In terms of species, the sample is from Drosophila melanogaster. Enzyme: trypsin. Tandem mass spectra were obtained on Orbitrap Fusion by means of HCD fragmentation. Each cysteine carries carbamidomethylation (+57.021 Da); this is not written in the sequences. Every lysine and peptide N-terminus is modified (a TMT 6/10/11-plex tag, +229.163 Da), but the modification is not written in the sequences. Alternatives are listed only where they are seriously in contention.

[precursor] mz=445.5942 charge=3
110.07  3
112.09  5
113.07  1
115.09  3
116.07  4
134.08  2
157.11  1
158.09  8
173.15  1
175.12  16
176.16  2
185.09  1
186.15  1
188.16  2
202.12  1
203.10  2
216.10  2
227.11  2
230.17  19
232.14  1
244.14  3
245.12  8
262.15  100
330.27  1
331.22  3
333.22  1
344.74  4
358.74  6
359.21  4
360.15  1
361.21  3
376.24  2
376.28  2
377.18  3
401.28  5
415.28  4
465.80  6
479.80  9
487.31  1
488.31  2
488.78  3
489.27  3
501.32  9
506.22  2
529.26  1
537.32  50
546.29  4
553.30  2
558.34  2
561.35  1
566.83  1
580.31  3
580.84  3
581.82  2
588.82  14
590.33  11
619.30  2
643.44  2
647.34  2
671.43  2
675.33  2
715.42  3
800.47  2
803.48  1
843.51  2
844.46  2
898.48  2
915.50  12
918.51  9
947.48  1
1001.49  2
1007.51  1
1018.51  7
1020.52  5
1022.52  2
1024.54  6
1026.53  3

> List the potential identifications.
EKLEDSR
Confidence: 0.99
Other contenders: n/a

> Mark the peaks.
112.09 immonium R-NH3; 157.11 y1-H2O; 158.09 y1-NH3; 175.12 y1; 230.17 tag ion; 244.14 y2-H2O; 245.12 y2-NH3; 262.15 y2; 331.22 a1; 358.74 b2++; 359.21 b1; 360.15 y3-NH3; 377.18 y3; 415.28 b3++; 479.80 b4++; 488.78 y6++; 506.22 y4; 537.32 b5++; 580.84 b6++; 619.30 y5; 715.42 int KLED

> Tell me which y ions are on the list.
y1, y2, y3, y4, y5 and y6.

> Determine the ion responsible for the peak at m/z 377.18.
The peak at m/z 377.18 comes from y3, that is, the last 3 residues (DSR), charge 1+.

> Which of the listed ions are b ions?
b1, b2, b3, b4, b5 and b6.

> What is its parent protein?
Spectrin alpha chain (alpha-Spec, P13395), residues 41 to 47.